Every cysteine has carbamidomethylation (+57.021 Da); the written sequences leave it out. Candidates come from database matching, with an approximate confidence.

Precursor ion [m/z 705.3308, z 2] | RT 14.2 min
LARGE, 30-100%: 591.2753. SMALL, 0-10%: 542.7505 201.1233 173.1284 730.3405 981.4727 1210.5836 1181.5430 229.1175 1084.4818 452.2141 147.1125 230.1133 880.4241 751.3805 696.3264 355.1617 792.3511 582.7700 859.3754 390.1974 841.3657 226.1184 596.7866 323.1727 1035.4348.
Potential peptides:
* VEPPQEPAGDNEK	very strong, 99%
Precursor error: +0.0 ppm | Explained intensity: 81% | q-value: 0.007 | Precursor neutral mass: 1408.647 Da | Residues the ladder does not order: V1-E2, P4-Q5, P7-D10, N11-E12
Labelled peaks: y(1)+ at 147.1125, a(2)+ at 201.1233, PQ internal at 226.1184, b(2)+ at 229.1175, PPQ internal at 323.1727, PQE internal at 355.1617, y(3)+ at 390.1974, EPPQ internal at 452.2141, y(10)++ at 542.7505, y(11)++ at 591.2753, precursor-H2O++ at 696.3264, y(7)+ at 730.3405, y(8)-H2O+ at 841.3657, y(8)+ at 859.3754, y(10)+ at 1084.4818, y(11)+ at 1181.5430

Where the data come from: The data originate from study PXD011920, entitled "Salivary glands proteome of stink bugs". Experimental condition: material: salivary glands (mature females); extract: soluble protein, trypsin digest. The protease here was trypsin. Spectra from Q Exactive Plus.